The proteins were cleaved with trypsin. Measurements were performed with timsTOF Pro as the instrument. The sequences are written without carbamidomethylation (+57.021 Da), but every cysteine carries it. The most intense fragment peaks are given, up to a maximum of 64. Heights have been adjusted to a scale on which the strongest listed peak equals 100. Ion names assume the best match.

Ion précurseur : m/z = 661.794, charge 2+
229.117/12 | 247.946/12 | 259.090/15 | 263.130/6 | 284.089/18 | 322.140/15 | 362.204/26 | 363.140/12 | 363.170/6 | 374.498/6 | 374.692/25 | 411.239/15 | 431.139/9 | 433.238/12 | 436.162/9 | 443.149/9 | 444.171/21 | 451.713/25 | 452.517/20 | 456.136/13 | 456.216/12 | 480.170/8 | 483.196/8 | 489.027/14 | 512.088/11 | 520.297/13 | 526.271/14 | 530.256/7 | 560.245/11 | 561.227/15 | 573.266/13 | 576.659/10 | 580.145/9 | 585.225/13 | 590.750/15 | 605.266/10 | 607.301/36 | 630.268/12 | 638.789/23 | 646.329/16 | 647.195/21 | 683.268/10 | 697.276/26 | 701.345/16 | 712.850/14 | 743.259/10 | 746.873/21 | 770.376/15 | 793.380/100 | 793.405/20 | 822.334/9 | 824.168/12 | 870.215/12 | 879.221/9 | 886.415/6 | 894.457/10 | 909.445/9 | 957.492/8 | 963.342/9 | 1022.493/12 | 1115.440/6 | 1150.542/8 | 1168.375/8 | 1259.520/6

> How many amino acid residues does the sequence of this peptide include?
Residue count: 12.

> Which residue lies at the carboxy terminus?
K (lysine).

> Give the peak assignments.
- y3 +QSK, 362.204
- y4 +A, 433.238
- y6 +SS, 607.301
- y7 +W, 793.380
- y10 +EEV, 1150.542
- b4, 431.139
- b3-H2O, 284.089

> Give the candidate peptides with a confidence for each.
DGEEVWSSAQSK
Probability: 99%
Not ruled out: none found